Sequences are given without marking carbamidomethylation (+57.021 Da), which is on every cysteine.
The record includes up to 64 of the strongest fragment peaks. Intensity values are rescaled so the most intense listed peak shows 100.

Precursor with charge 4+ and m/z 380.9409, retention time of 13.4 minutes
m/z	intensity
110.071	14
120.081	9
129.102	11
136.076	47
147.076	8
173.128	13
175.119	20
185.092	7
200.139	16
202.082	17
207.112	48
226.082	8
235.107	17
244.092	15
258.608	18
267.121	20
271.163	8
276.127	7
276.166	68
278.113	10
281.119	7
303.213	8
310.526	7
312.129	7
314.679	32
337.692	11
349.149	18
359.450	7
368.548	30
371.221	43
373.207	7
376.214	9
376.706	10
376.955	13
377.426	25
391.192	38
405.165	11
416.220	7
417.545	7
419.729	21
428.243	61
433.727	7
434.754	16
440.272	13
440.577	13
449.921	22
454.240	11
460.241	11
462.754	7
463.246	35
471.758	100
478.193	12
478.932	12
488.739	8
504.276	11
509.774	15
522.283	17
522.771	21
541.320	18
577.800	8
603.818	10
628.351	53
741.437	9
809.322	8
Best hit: AYNETSNLSTHKR
Conf.: 99%
Other contenders: -
Modifications: none; Calculated monoisotopic mass: 1519.7379 Da; Precursor mass error: -2.2 ppm; Matched intensity: 56%; Bond coverage: 11 of 12
Peak annotations:
110.071	14	immonium H
120.081	9	?
129.102	11	?
136.076	47	immonium Y
147.076	8	?
173.128	13	?
175.119	20	y(1)
185.092	7	?
200.139	16	?
202.082	17	int SN
207.112	48	a(2)
226.082	8	int NE-H2O
235.107	17	b(2)
244.092	15	int NE
258.608	18	?
267.121	20	?
271.163	8	y(4)²⁺
276.127	7	?
276.166	68	?
278.113	10	int YN
281.119	7	?
303.213	8	y(2)
310.526	7	?
312.129	7	?
314.679	32	y(5)²⁺
337.692	11	?
349.149	18	b(3)
359.450	7	?
368.548	30	?
371.221	43	y(6)²⁺
373.207	7	?
376.214	9	?
376.706	10	?
376.955	13	?
377.426	25	?
391.192	38	?
405.165	11	?
416.220	7	?
417.545	7	?
419.729	21	y(7)-NH3²⁺
428.243	61	y(7)²⁺
433.727	7	?
434.754	16	?
440.272	13	y(3)
440.577	13	?
449.921	22	?
454.240	11	int STHK
460.241	11	?
462.754	7	y(8)-H2O²⁺
463.246	35	y(8)-NH3²⁺
471.758	100	y(8)²⁺
478.193	12	b(4)
478.932	12	?
488.739	8	?
504.276	11	?
509.774	15	?
522.283	17	y(9)²⁺
522.771	21	?
541.320	18	y(4)
577.800	8	y(10)-H2O²⁺
603.818	10	?
628.351	53	y(5)
741.437	9	y(6)
809.322	8	?

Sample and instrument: Experimental condition: run type: standard. Fragmented by HCD. Sample: chemically synthesised peptides.